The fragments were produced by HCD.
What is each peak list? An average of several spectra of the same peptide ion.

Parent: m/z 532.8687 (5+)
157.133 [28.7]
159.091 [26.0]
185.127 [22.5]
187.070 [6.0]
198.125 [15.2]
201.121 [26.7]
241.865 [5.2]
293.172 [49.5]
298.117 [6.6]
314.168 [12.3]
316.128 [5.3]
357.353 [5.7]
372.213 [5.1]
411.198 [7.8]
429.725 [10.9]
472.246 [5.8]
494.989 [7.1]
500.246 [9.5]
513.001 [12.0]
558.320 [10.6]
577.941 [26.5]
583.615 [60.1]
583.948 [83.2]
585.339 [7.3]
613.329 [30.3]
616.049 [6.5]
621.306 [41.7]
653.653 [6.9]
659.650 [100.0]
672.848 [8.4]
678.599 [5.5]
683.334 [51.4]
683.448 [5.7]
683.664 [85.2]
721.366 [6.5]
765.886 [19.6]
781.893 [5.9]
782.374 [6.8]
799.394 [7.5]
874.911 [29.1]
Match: ALEWLADIWW(+15.99)DDK(+15.99)KHYNPSLK (prob. 60%) or ALEWLADIW(+15.99)WDDK(+15.99)KHYNPSLK (prob. 20%) or ALEWLADIWWDDK(+15.99)KH(+15.99)YNPSLK (prob. 15%)
Peaks accounted for for the leading candidate: 659.650 [y15(3+)], 683.664 [y16(3+)+i], 583.948 [y13(3+)+i], 583.615 [y13(3+)], 683.334 [y16(3+)], 621.306 [y14(3+)], 613.329 [b5], 874.911 [y13(2+)], 157.133 [a2], 201.121 [internal-SL], 159.091 [immonium W], 185.127 [b2], 314.168 [b3], 429.725 [y7(2+)], 558.320 [y5], 500.246 [b4], 799.394 [b7], 585.339 [a5], 298.117 [internal-EW-18], 187.070 [internal-AD], 472.246 [a4], 316.128 [internal-EW]